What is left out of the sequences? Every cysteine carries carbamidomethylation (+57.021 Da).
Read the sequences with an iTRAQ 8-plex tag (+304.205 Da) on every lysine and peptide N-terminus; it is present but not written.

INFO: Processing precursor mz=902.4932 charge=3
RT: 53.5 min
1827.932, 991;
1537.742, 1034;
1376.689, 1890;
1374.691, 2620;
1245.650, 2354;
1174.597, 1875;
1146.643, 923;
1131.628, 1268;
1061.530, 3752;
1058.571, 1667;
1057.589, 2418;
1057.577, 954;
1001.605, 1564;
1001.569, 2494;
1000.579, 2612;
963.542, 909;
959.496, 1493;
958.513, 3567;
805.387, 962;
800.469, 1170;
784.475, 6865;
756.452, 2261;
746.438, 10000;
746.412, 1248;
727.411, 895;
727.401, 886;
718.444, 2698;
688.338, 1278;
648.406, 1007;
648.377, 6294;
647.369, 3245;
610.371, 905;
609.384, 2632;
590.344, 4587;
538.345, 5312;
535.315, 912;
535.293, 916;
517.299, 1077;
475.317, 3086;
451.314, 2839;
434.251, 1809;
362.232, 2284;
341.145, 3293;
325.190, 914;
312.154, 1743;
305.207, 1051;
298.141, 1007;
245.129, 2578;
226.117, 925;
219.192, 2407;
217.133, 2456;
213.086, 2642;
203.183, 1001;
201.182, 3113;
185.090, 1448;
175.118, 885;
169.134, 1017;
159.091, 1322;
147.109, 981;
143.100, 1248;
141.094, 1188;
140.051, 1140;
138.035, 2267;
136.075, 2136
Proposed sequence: ETLPSWLSPQDLAYYVSK (90%)
PTMs: only the fixed ones
Molecular formula: C112[13C]14H193N27[15N]2O36
Error: +0.2 ppm
Share of listed intensity explained: 23%
Backbone bonds with an ion: 8 of 17
Protein: soluble epoxide hydrolase (Ahy_B08g089701, A0A444XYN2)
Taxon: Arachis hypogaea
Precursor neutral mass: 2704.458 Da
Matched peaks:
1827.932, 991 ?;
1537.742, 1034 ?;
1376.689, 1890 ?;
1374.691, 2620 ?;
1245.650, 2354 y8-NH3;
1174.597, 1875 ?;
1146.643, 923 ?;
1131.628, 1268 b7;
1061.530, 3752 ?;
1058.571, 1667 ?;
1057.589, 2418 ?;
1057.577, 954 ?;
1001.605, 1564 ?;
1001.569, 2494 ?;
1000.579, 2612 ?;
963.542, 909 y5;
959.496, 1493 ?;
958.513, 3567 ?;
805.387, 962 ?;
800.469, 1170 y4;
784.475, 6865 ?;
756.452, 2261 ?;
746.438, 10000 ?;
746.412, 1248 ?;
727.411, 895 b4-H2O;
727.401, 886 ?;
718.444, 2698 ?;
688.338, 1278 ?;
648.406, 1007 ?;
648.377, 6294 b3;
647.369, 3245 ?;
610.371, 905 ?;
609.384, 2632 ?;
590.344, 4587 ?;
538.345, 5312 y2;
535.315, 912 ?;
535.293, 916 b2;
517.299, 1077 b2-H2O;
475.317, 3086 ?;
451.314, 2839 y1;
434.251, 1809 b1;
362.232, 2284 ?;
341.145, 3293 int PQD;
325.190, 914 ?;
312.154, 1743 ?;
305.207, 1051 ?;
298.141, 1007 ?;
245.129, 2578 ?;
226.117, 925 ?;
219.192, 2407 ?;
217.133, 2456 ?;
213.086, 2642 ?;
203.183, 1001 ?;
201.182, 3113 ?;
185.090, 1448 ?;
175.118, 885 ?;
169.134, 1017 ?;
159.091, 1322 W immonium;
147.109, 981 ?;
143.100, 1248 ?;
141.094, 1188 ?;
140.051, 1140 ?;
138.035, 2267 ?;
136.075, 2136 Y immonium

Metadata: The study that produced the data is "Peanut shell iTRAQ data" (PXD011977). Organism: Arachis hypogaea. The sample: run type: fraction series; material: shell; extract: high-pH reversed-phase peptide fraction; itraq channels: mixed treatment conditions. Cleaved with trypsin. Acquisition instrument: TripleTOF 5600.